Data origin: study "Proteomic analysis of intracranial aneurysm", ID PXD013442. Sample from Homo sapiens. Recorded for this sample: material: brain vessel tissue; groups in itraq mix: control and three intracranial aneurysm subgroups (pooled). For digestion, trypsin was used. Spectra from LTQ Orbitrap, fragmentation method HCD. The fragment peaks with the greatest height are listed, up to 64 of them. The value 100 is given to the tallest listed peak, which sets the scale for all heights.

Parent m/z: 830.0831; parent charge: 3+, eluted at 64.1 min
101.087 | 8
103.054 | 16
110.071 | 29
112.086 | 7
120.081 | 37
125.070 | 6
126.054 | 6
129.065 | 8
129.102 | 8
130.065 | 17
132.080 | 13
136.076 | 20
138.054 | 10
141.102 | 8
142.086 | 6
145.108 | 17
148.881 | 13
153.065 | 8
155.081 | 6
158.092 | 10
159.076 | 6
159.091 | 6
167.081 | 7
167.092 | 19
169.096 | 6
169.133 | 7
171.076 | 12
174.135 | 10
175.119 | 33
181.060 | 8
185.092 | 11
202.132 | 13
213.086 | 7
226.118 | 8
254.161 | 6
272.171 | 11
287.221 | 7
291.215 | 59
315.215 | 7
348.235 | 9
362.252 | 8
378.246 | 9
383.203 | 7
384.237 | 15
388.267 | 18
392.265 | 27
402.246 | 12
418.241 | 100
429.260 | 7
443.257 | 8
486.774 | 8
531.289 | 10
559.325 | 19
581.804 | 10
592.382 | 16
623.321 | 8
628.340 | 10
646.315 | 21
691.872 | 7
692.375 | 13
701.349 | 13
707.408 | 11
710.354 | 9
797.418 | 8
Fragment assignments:
mz,ion
112.086,immonium R-NH3
120.081,immonium F
145.108,whole tag
158.092,y1-NH3
174.135,a1
175.119,y1
202.132,b1
287.221,a2
315.215,b2
384.237,b3-H2O
402.246,b3
418.241,y4
531.289,b4
646.315,b5
691.872,y11++
Leading candidate: (itraq4)-GLSEDTTEETLK(itraq4)ESFDGSVR (confidence 0.90)
Formula: C99[13C]6H170N26[15N]2O41; Monoisotopic mass: 2487.2220 Da; Share of listed intensity explained: 35%; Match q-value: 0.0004; Protein match: Nucleolin (NCL, P19338); Taxon: Homo sapiens; Order not shown by the fragments: T6-E9, T10-D16, G17-V19